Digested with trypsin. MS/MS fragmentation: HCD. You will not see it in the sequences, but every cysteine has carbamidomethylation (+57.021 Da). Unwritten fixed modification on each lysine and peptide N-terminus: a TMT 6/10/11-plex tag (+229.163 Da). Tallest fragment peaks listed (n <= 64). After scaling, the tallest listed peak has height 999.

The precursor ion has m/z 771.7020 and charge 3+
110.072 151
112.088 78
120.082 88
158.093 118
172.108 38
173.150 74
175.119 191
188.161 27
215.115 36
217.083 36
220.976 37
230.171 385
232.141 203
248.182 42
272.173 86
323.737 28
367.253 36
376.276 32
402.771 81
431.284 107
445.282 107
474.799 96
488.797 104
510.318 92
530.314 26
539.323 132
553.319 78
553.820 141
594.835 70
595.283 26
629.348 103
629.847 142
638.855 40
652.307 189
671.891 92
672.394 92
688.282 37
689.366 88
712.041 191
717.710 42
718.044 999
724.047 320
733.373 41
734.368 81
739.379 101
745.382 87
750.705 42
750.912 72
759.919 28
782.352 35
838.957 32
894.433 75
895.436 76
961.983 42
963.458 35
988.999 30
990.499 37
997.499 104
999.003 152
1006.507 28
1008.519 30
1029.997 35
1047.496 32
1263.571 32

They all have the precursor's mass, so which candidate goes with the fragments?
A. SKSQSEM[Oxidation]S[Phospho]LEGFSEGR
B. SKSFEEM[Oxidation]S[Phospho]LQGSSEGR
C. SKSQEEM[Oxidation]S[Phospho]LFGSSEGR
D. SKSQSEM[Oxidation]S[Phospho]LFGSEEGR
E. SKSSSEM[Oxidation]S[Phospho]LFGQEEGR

It's A: SKSQSEM[Oxidation]S[Phospho]LEGFSEGR.

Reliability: high
Peaks accounted for: {"230.171": "cleaved tag", "232.141": "y2+", "175.119": "y1+", "652.307": "y6+", "158.093": "y1-NH3+", "445.282": "b4++", "488.797": "b5++", "120.082": "immonium F", "553.319": "b6++", "112.088": "immonium R-NH3", "895.436": "y8+ iso1", "894.433": "y8+", "215.115": "y2-NH3+", "963.458": "y9-H3PO4+", "595.283": "y5+"}